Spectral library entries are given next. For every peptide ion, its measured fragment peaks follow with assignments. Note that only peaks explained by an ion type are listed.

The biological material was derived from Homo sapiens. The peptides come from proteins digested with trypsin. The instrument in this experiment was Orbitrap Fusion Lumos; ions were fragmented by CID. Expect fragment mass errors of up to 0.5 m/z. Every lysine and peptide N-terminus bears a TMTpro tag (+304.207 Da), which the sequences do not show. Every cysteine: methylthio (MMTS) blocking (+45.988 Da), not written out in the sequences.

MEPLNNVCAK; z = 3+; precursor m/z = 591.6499
mass 451.3, rel 12, ion y1;
mass 452.3, rel 3, ion y1 M+1;
mass 502.4, rel 13, ion b6^2+;
mass 522.3, rel 10, ion y2;
mass 523.4, rel 2, ion y2 M+1;
mass 551.9, rel 100, ion b7^2+;
mass 565.3, rel 3, ion b2;
mass 626.4, rel 14, ion b8^2+;
mass 662.3, rel 5, ion b3;
mass 671.3, rel 47, ion y3;
mass 672.3, rel 12, ion y3 M+1
Est. probability: 99%

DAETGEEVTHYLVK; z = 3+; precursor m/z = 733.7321
mass 420.3, rel 9, ion b1;
mass 451.3, rel 67, ion y1;
mass 482.3, rel 17, ion y5^2+;
mass 532.8, rel 10, ion y6^2+;
mass 550.4, rel 80, ion y2;
mass 551.3, rel 15, ion y2 M+1;
mass 582.4, rel 9, ion y7^2+;
mass 610.0, rel 7, ion b9-H2O^2+;
mass 618.9, rel 12, ion b9^2+;
mass 620.3, rel 14, ion b3;
mass 647.0, rel 9, ion y8^2+;
mass 663.4, rel 82, ion y3;
mass 664.4, rel 14, ion y3 M+1;
mass 678.5, rel 40, ion b10-H2O^2+;
mass 687.4, rel 63, ion b10^2+;
mass 768.8, rel 80, ion b11^2+;
mass 790.5, rel 14, ion y11^2+;
mass 816.6, rel 8, ion b12-H2O^2+;
mass 825.5, rel 100, ion b12^2+;
mass 826.5, rel 67, ion y4;
mass 827.5, rel 17, ion y4 M+1;
mass 875.1, rel 77, ion b13^2+;
mass 890.6, rel 17, ion y13^2+;
mass 907.4, rel 13, ion b6;
mass 963.6, rel 13, ion y5;
mass 964.6, rel 6, ion y5 M+1;
mass 1036.4, rel 20, ion b7;
mass 1064.7, rel 10, ion y6;
mass 1135.5, rel 23, ion b8;
mass 1218.6, rel 16, ion b9-H2O;
mass 1236.6, rel 23, ion b9;
mass 1237.6, rel 7, ion b9 M+1
Est. probability: 99%